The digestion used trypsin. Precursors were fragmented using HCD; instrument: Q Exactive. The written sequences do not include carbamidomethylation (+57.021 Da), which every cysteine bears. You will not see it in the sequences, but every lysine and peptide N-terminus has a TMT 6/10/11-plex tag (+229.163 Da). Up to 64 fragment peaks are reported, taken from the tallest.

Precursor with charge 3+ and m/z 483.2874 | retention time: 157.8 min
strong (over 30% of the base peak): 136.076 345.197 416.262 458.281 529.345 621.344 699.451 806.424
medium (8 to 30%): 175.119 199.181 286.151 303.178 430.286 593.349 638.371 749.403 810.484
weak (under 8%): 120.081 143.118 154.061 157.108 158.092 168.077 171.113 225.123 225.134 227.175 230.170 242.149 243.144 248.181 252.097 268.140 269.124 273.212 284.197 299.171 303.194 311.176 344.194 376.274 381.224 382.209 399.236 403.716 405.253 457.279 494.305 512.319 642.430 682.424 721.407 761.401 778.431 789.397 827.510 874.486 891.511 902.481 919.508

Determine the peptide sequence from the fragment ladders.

At charge 3+, a precursor m/z of 483.2874 gives a neutral mass of 1446.840 Da.

The y series goes from the C-terminus, and its starting value is water plus a proton (19.018):
y1 175.119: +156.101 = R
y2 303.178: +128.059 = Q
y3 416.262: +113.084 = L/I
y4 529.345: +113.083 = L/I
y5 642.430: +113.085 = L/I
y6 699.451: +57.021 = G
y7 827.510: +128.059 = Q
From the last y ion up to MH+: 620.34 = a gap that this step does not resolve

The b series is read from the N-terminus and starts from a proton (1.007):
b1 345.197: +344.190 = D with the terminal +229.16
b2 458.281: +113.084 = L/I
b3 621.344: +163.063 = Y
b4 749.403: +128.059 = Q
b5 806.424: +57.021 = G
b6 919.508: +113.084 = L/I

Peptide matched to the spectrum: DLYQGLLLQR, computed mass 1446.840 Da. Note that the steps do not separate L from I.

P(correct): 0.99
Peak identities: {"b2+": 458.281, "b1+": 345.197, "Y immonium": 136.076, "y4+": 529.345, "b3+": 621.344, "y6+": 699.451, "y3+": 416.262, "b5+": 806.424, "y1+": 175.119, "a2+": 430.286, "y2+": 303.178, "y2-NH3+": 286.151, "a3+": 593.349, "b4+": 749.403, "y7-NH3+": 810.484, "internal LL-CO": 199.181, "y5+": 642.430, "internal GLL": 284.197, "internal LQ": 242.149, "tag ion": 230.170, "y3-NH3+": 399.236, "b5-NH3+": 789.397, "y1-NH3+": 158.092, "y7+": 827.510, "internal GL-CO": 143.118, "a6+": 891.511, "internal LL": 227.175, "internal GL": 171.113, "b6+": 919.508, "a4+": 721.407, "y4-NH3+": 512.319, "b6-NH3+": 902.481, "a5+": 778.431, "y6-NH3+": 682.424, "y1-H2O+": 157.108, "internal QGL": 299.171}